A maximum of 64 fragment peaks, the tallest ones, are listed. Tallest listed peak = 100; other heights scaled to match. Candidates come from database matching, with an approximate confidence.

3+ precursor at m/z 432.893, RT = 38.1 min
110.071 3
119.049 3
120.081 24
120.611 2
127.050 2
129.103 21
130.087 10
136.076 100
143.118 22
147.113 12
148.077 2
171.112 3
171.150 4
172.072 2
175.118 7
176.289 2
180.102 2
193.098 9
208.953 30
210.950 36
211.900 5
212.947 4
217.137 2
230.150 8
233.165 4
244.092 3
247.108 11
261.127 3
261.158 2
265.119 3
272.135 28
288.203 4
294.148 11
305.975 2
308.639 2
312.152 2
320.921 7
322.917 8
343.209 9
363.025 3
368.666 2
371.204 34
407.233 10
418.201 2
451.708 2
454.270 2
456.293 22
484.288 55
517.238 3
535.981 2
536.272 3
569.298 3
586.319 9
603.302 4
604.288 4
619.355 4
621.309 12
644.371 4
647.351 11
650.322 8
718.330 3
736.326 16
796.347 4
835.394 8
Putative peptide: RDVLYNELM[+15.9949]K
Conf.: high, 99%
Intensity explained: 57%
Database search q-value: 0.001
Neutral mass: 1295.657 Da
Annotated peaks:
110.071 3 unknown
119.049 3 unknown
120.081 24 unknown
120.611 2 unknown
127.050 2 unknown
129.103 21 y1-H2O
130.087 10 y1-NH3
136.076 100 immonium Y
143.118 22 unknown
147.113 12 y1
148.077 2 unknown
171.112 3 unknown
171.150 4 unknown
172.072 2 unknown
175.118 7 unknown
176.289 2 unknown
180.102 2 unknown
193.098 9 unknown
208.953 30 unknown
210.950 36 unknown
211.900 5 unknown
212.947 4 unknown
217.137 2 unknown
230.150 8 y2-CH4SO
233.165 4 unknown
244.092 3 internal-NE
247.108 11 unknown
261.127 3 internal-LM[+15.9949]
261.158 2 unknown
265.119 3 unknown
272.135 28 b2
288.203 4 unknown
294.148 11 y2
305.975 2 unknown
308.639 2 unknown
312.152 2 unknown
320.921 7 unknown
322.917 8 unknown
343.209 9 a3
363.025 3 unknown
368.666 2 unknown
371.204 34 b3
407.233 10 y3
418.201 2 unknown
451.708 2 unknown
454.270 2 unknown
456.293 22 a4
484.288 55 b4
517.238 3 unknown
535.981 2 unknown
536.272 3 y4
569.298 3 unknown
586.319 9 y5-CH4SO
603.302 4 unknown
604.288 4 unknown
619.355 4 a5
621.309 12 unknown
644.371 4 unknown
647.351 11 b5
650.322 8 y5
718.330 3 unknown
736.326 16 unknown
796.347 4 y6-NH3
835.394 8 unknown

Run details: The sample material stems from Clostridioides difficile 630. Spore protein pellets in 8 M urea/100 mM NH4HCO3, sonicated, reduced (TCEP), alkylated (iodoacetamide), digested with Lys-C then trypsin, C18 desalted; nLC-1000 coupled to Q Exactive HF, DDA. Experimental condition: strain: 630; material: spores; extract: total spore proteins, urea 8 M. Digest: trypsin. The peptide ions were fragmented by HCD; the mass spectrometer was Q Exactive HF.